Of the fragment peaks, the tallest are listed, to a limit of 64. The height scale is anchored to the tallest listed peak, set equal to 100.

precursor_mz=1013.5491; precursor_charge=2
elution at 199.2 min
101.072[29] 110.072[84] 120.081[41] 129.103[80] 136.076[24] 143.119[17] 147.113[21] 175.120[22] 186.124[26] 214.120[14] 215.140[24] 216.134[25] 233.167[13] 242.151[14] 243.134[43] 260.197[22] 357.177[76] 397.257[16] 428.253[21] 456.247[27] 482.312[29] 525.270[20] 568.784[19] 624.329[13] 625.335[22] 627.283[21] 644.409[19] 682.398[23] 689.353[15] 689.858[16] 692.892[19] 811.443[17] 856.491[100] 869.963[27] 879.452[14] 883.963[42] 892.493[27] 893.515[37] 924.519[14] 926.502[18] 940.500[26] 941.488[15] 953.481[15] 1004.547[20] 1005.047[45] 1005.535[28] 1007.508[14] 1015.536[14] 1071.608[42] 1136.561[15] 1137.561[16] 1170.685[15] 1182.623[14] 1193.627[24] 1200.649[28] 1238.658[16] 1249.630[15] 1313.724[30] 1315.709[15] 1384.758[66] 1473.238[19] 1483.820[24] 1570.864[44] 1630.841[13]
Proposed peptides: {"LENVSVALEFLEREHIK": "confident, 99%"}
Calculated mass: 2025.0895 Da | Explained intensity: 59% | Organism: Homo sapiens | Observed mass: 2025.084 Da | Order taken from the database: L1-E2, R13-E14
Annotated peaks:
147.11 y(1)
260.20 y(2)
397.26 y(3)
682.40 y(5)
811.44 y(6)
924.52 y(7)
1071.61 y(8)
1200.65 y(9)
1313.72 y(10)
1384.76 y(11)
692.89 y(11)++
1483.82 y(12)
1570.86 y(13)
892.49 y(15)++
243.13 b(2)
357.18 b(3)
456.25 b(4)
883.96 b(15)++
940.50 b(16)++
129.10 y(1)-H2O
1182.62 y(9)-H2O
525.27 b(5)-H2O
624.33 b(6)-H2O
215.14 a(2)
428.25 a(4)
1004.55 precursor-H2O++
1005.05 precursor-NH3++
186.12 internal NV-CO
214.12 internal NV
110.07 H immonium
120.08 F immonium

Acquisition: Derived from Homo sapiens. Fragmentation type: HCD.